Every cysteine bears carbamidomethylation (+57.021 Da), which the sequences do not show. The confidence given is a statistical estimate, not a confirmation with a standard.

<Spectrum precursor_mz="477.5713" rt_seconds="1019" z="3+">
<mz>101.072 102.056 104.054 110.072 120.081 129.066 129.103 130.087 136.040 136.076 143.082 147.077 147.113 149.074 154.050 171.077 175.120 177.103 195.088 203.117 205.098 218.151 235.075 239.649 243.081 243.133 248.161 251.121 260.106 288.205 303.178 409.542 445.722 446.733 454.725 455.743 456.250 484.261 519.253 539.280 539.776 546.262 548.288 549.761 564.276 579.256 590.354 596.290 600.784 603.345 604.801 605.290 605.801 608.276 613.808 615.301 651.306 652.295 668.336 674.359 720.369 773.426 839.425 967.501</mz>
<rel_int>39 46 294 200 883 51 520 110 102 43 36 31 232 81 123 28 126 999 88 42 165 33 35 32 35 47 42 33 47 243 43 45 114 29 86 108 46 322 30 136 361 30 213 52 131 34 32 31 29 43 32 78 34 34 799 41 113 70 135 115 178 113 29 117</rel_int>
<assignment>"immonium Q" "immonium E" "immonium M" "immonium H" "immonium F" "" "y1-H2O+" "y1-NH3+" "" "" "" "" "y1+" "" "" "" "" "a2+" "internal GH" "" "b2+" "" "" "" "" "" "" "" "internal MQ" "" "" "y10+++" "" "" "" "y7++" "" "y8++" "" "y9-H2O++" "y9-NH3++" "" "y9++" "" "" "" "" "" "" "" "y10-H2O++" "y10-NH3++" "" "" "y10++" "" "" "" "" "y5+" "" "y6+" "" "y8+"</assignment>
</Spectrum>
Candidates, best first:
1) GFMQGHVNRQEK (0.99)
Chemical formula: C60H95N21O18S
Precursor mass error: +2.5 ppm
Bonds covered: 7 of 11
Protein match: ATP-dependent DNA/RNA helicase DHX36 (DHX36, Q9H2U1)
Protein positions: 421-432
Taxon: Homo sapiens
Observed mass: 1429.692 Da

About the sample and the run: Sample organism: Homo sapiens. Proteins were digested with trypsin. Peptide fragmentation: HCD.